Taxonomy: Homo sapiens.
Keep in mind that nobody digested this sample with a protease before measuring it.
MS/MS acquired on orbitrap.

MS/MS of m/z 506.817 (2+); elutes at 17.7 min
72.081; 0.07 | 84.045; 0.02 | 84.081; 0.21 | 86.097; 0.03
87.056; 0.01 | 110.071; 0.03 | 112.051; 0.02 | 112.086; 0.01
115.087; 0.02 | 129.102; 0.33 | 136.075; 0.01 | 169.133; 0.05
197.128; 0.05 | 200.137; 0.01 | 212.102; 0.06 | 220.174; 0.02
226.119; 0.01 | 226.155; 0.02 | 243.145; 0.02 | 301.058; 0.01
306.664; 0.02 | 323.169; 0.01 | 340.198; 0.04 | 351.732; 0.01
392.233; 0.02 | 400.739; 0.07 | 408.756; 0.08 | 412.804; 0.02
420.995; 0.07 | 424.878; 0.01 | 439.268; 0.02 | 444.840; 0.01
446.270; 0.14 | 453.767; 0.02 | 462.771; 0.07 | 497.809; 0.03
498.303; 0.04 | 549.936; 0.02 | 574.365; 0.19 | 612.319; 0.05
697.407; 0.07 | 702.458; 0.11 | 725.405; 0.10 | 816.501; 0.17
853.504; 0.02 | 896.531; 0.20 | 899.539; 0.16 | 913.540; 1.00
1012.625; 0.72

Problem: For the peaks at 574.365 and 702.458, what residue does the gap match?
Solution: Observed 128.093, residue mass 128.095, matched to lysine (K).

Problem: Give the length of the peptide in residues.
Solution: A total of 9 residues.

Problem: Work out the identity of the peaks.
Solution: {"72.081": "imm. V", "84.081": "imm. K-NH3", "86.097": "imm. L/I", "87.056": "imm. N", "112.086": "imm. R-NH3", "169.133": "a2", "197.128": "b2", "212.102": "PN internal", "243.145": "NK internal", "340.198": "PNK internal", "351.732": "y6^2+", "408.756": "y7^2+", "439.268": "b4", "446.270": "y4", "497.809": "prec-H2O^2+", "498.303": "prec-NH3^2+", "574.365": "y5", "702.458": "y6", "816.501": "y7", "896.531": "y8-NH3", "913.540": "y8", "1012.625": "prec"}

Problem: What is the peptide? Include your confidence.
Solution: VPNKKGTRL
Assignment confidence: confident, 99%

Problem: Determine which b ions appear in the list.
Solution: b2 and b4.